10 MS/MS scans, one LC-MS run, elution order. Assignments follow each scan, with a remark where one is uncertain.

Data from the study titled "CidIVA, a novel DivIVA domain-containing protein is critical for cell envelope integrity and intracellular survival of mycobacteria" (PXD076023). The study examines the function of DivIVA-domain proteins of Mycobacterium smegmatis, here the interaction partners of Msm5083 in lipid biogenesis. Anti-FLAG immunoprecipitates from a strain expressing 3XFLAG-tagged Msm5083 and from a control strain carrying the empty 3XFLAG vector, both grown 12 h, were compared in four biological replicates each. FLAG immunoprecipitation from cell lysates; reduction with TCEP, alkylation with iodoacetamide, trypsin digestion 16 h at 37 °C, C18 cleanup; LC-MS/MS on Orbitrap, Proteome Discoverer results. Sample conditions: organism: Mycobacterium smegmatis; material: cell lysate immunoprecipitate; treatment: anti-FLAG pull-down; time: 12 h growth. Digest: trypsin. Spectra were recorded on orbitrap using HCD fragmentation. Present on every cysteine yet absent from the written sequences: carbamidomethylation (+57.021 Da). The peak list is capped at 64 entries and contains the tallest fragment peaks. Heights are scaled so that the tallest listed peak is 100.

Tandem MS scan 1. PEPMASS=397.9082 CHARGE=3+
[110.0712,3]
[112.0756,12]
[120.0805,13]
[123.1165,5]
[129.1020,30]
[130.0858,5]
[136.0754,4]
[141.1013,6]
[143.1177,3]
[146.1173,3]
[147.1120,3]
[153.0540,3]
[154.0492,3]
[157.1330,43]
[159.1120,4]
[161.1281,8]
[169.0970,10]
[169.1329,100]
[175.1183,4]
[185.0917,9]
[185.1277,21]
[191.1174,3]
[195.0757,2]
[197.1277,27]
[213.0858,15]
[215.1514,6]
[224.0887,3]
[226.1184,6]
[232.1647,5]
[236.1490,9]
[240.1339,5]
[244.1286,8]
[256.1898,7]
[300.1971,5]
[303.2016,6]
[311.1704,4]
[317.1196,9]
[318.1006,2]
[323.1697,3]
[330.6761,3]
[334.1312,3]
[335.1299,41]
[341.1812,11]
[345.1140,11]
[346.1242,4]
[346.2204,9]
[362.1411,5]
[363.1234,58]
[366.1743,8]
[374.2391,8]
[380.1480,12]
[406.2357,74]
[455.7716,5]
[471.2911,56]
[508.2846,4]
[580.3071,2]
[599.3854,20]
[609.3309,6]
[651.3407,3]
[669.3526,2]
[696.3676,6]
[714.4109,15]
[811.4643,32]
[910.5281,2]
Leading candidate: no reliable match

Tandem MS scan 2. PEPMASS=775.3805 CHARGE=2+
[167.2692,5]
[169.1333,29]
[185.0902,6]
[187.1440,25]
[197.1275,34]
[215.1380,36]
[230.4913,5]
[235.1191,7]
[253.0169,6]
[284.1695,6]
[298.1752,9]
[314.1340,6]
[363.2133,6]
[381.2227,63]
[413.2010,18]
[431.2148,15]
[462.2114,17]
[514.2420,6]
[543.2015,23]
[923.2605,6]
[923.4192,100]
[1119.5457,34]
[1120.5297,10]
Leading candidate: LTTDPVPTGGDDPHK, high
Fragment assignments: y2 (284.17); y3 (381.22); y9 (923.42); y9++ (462.21); y11 (1119.55); b2 (215.14); b4 (431.21); y3-H2O (363.21); b2-H2O (197.13); b3-H2O (298.18); b4-H2O (413.20); a2 (187.14); internal-PH (235.12); internal-TDP (314.13); internal-PTGGDD (543.20)

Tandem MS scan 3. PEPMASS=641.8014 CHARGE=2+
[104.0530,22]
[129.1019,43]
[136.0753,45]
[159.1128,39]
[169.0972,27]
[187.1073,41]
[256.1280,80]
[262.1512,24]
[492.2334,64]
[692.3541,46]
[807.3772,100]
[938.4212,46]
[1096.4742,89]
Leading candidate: VSSAMDTVTESR, very high
Fragment assignments: y2 (262.15); y4 (492.23); y6 (692.35); y7 (807.38); y8 (938.42); y10 (1096.47); b2 (187.11); b2-H2O (169.10); b3-H2O (256.13); a2 (159.11); Imm-M (104.05)

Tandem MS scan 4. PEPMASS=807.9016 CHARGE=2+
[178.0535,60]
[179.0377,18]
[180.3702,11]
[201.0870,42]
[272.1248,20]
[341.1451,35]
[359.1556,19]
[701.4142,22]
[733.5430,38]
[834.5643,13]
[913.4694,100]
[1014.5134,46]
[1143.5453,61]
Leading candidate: AEASIETPTPVQ[Deamidated]SQR, low / AEASIETPTPVQSQ[Deamidated]R, low
Localization is not certain.
Fragment assignments for the leading candidate: y8 (913.47); y9 (1014.51); y10 (1143.55); b2 (201.09); b3 (272.12); b4 (359.16); b4-H2O (341.15)

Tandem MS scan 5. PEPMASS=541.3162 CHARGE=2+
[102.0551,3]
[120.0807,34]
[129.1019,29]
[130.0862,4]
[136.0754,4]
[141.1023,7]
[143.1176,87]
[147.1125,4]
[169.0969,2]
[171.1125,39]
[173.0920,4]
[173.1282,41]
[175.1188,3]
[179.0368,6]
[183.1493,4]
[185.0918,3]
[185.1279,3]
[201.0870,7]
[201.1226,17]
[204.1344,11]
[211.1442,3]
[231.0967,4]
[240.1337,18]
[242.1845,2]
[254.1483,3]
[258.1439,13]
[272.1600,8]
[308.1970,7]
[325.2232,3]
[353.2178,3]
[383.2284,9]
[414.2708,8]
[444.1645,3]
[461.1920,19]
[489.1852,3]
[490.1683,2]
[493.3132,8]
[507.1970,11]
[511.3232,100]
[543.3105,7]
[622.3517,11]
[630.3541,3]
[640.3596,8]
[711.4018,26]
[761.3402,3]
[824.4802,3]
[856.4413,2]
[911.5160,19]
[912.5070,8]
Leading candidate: AVSLAQ[Deamidated]PPLGK, very high
Fragment assignments: y1 (147.11); y2 (204.13); y4 (414.27); y5 (511.32); y6 (640.36); y7 (711.40); y8 (824.48); y9 (911.52); b2 (171.11); b3 (258.14); y1-H2O (129.10); y1-NH3 (130.09); b3-H2O (240.13); b4-H2O (353.22); a2 (143.12); internal-AQ[Deamidated]-CO (173.09); internal-SL-CO (173.13); internal-PL-CO (183.15); internal-LA (185.13); internal-AQ[Deamidated] (201.09); internal-SL (201.12); internal-PL (211.14); internal-SLA-H2O (254.15); internal-SLA (272.16); internal-PPL (308.20)

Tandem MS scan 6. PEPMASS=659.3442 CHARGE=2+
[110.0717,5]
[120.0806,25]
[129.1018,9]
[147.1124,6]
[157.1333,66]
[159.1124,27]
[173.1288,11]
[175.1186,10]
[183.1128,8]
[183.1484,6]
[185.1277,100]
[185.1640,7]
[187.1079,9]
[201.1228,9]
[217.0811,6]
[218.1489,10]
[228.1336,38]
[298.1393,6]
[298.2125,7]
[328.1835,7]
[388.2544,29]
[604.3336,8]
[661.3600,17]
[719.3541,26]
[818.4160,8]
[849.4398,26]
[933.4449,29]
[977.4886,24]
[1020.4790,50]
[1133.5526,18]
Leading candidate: LALSDVDTDGLAK, high
Fragment assignments: y1 (147.11); y2 (218.15); y4 (388.25); y6 (604.33); y7 (719.35); y8 (818.42); y9 (933.44); y10 (1020.48); b2 (185.13); b3 (298.21); y1-H2O (129.10); y2-NH3 (201.12); a2 (157.13); internal-DT (217.08)

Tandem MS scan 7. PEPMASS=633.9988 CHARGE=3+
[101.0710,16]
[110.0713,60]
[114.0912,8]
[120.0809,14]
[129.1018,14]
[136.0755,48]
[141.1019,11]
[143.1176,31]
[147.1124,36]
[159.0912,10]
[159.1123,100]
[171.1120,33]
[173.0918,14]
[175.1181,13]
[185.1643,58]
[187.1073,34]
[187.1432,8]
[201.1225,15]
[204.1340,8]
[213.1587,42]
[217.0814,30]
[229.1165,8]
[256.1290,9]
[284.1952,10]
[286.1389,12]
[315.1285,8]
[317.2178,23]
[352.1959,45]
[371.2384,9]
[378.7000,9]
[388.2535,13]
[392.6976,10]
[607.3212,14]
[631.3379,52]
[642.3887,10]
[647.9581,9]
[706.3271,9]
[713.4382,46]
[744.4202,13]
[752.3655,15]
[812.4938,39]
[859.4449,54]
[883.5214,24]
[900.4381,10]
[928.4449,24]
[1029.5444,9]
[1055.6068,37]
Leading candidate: TLHPASYTGLDLN[Deamidated]QAGIK, low / TLHPASYTGLDLNQ[Deamidated]AGIK, low
Localization is not certain.
Fragment assignments for the leading candidate: y1 (147.11); y3 (317.22); y3++ (159.11); y4 (388.25); y6 (631.34); y7 (744.42); y8 (859.44); y10 (1029.54); b3 (352.20); b6 (607.32); b9 (928.44); y1-H2O (129.10); b7-H2O (752.37); a2 (187.14); internal-GL-CO (143.12); internal-GL (171.11); internal-LD-CO (201.12); internal-LD (229.12); internal-PAS (256.13); internal-GLD (286.14); internal-N[Deamidated]QA (315.13); Imm-Q (101.07); Imm-H (110.07); Imm-Y (136.08)

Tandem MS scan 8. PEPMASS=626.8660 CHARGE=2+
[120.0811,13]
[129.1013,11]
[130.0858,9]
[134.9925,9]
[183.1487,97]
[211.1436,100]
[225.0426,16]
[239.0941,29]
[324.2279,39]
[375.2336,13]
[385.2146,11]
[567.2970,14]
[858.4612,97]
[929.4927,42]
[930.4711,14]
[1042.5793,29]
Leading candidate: PLLAPSALDSLR, high
Fragment assignments: y3 (375.23); y8 (858.46); y9 (929.49); y10 (1042.58); b2 (211.14); b3 (324.23); a2 (183.15)

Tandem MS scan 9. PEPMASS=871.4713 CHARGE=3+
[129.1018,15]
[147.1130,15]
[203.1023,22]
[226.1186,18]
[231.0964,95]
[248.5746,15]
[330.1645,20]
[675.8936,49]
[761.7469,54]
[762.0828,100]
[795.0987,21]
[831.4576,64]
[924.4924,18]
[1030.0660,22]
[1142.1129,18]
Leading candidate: TEVPAGPLADPVN[Deamidated]GQPRPAALTAALGK, low
Fragment assignments: y1 (147.11); y14++ (675.89); y17++ (831.46); y19++ (924.49); y24++ (1142.11); y24+++ (761.75); b2 (231.10); b3 (330.16); y1-H2O (129.10); a2 (203.10); internal-QP (226.12); y24+++ isotope (762.08)

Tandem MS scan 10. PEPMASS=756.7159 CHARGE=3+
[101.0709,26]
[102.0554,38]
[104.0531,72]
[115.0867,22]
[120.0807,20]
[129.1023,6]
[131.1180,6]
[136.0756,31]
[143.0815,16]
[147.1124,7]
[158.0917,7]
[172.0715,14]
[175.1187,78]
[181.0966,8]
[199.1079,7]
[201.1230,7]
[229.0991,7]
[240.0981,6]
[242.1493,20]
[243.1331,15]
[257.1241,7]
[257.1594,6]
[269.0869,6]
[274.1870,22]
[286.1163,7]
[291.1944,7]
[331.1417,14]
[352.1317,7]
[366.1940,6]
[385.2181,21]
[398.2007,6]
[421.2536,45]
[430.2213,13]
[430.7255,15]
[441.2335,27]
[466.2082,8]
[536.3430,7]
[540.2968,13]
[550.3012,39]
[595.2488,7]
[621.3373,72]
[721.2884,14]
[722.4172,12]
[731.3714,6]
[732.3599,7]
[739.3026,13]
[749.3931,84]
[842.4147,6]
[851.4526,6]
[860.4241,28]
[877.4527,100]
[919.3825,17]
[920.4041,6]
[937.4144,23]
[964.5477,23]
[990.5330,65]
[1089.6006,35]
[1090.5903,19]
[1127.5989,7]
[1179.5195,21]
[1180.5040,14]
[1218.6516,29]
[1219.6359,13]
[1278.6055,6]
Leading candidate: AAMGYTGSPTIEVLQQAQ[Deamidated]FVR, very high
Fragment assignments: y1 (175.12); y2 (274.19); y3 (421.25); y4 (550.30); y5 (621.34); y6 (749.39); y7 (877.45); y8 (990.53); y9 (1089.60); y10 (1218.65); b2 (143.08); b4 (331.14); b6 (595.25); b8 (739.30); b10 (937.41); b12 (1179.52); b13 (1278.61); y1-NH3 (158.09); y2-NH3 (257.16); y6-NH3 (732.36); y7-NH3 (860.42); b8-H2O (721.29); b10-H2O (919.38); a2 (115.09); internal-PT-H2O (181.10); internal-PT (199.11); internal-LQ (242.15); internal-IE (243.13); internal-QQ (257.12); internal-MGY (352.13); internal-PTIE (441.23); Imm-Q (101.07); Imm-E (102.06); Imm-M (104.05); Imm-F (120.08); Imm-Y (136.08)